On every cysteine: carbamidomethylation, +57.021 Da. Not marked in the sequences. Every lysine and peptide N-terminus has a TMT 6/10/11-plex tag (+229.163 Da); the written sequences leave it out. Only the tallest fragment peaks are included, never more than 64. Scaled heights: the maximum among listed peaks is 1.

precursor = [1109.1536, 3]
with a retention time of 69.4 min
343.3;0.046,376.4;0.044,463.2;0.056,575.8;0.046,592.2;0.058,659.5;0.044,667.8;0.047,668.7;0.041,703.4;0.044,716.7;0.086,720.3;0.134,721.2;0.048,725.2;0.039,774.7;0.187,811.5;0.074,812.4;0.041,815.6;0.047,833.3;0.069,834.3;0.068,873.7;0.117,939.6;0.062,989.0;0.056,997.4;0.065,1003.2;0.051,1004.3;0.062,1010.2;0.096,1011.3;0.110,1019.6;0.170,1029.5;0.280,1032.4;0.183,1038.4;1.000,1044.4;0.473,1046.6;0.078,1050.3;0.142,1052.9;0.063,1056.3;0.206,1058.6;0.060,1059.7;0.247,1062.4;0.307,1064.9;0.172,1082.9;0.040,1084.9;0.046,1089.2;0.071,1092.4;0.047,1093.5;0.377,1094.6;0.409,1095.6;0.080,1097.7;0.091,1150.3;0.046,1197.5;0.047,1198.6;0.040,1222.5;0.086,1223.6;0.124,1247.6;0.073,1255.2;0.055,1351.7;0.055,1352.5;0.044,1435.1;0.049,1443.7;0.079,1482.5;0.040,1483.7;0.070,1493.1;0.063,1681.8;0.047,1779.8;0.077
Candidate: LPQQDHTTTT(ph)DS(ph)EMEEPYLQESK
Estimated probability: 50%
Alternative assignments: LPQQDHTTT(ph)TDS(ph)EMEEPYLQESK 25%; LPQQDHT(ph)TTTDS(ph)EMEEPYLQESK 10%; LPQQDHTT(ph)TTDS(ph)EMEEPYLQESK 10%
These differ only in where the modification sits.
Source protein: Polyhomeotic-like protein 2 (PHC2, Q8IXK0)
Protein positions: 610-632
Observed mass: 3324.439 Da
Labelled peaks (top candidate): 343.3 is b1+, 463.2 is y2+, 575.8 is b8++, 592.2 is y3+, 667.8 is b10-H3PO4++, 703.4 is y4-NH3+, 716.7 is b10++, 720.3 is y4+, 721.2 is y4+ isotope, 725.2 is b11-H3PO4++, 774.7 is b11++, 811.5 is b5+, 812.4 is b5+ isotope, 873.7 is b13-H3PO4++, 1003.2 is b15-H3PO4++, 1032.4 is b7-NH3+, 1038.4 is y14++, 1093.5 is y7+, 1150.3 is b8+, 1222.5 is y8+, 1223.6 is a9+, 1351.7 is y9+, 1482.5 is y10+

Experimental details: Source species: Homo sapiens. Protease for the digest: trypsin. MS instrument: Orbitrap Fusion Lumos | fragmentation: CID. Fragment m/z values are accurate only to about 0.5.